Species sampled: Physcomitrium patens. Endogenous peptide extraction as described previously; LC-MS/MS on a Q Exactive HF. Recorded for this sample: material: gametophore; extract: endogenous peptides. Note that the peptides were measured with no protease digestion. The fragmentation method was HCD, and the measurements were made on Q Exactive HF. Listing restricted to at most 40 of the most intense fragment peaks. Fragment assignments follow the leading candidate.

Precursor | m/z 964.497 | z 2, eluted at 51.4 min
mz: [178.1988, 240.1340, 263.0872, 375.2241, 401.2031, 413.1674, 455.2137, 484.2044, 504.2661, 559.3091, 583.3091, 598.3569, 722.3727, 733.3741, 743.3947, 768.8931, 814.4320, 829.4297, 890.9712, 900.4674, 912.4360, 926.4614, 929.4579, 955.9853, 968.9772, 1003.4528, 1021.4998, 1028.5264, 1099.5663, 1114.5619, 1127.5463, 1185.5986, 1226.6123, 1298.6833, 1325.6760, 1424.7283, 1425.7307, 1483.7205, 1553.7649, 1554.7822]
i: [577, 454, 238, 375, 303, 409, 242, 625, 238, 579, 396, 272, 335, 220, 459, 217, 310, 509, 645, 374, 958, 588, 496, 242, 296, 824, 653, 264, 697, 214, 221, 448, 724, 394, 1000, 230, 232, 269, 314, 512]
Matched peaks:
| m/z | ion |
|---|---|
| 375.22 | y3 |
| 504.27 | y4 |
| 829.43 | y7 |
| 900.47 | y8 |
| 1114.56 | y10 |
| 1185.60 | y11 |
| 1298.68 | y12 |
| 743.39 | b7 |
| 814.43 | b8 |
| 929.46 | b9 |
| 1028.53 | b10 |
| 1099.57 | b11 |
| 1424.73 | b14 |
| 1553.76 | b15 |
| 890.97 | b17++ |
| 413.17 | b4-H2O |
| 484.20 | b5-H2O |
| 912.44 | b9-NH3 |
| 955.99 | p-NH3++ |
| 455.21 | internal PEVE |
| 583.31 | internal PEVEK |
| 1425.73 | b14 isotope |
Assignment: [+42.0106]-AESTAKIADVAPEVEKVE - 99%
Molecular formula: C83H138N20O32
Share of listed intensity explained: 52%
Bonds covered: 9 of 17
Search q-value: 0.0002
From protein: Uncharacterized protein (LOC112291531, A9SBK2)
Protein positions: 2-19
Organism: Physcomitrium patens
Observed mass: 1926.979 Da
Order not fixed by the main ion series: A1-K6, P12-V14, K16-V17
Likely also present: DRLGGLNTGDAGVVGTAIDE, 2+, precursor 965.48. Ions: y2 263.09, b12 1127.55, b13 1226.61, b14 1325.68, b17 1554.78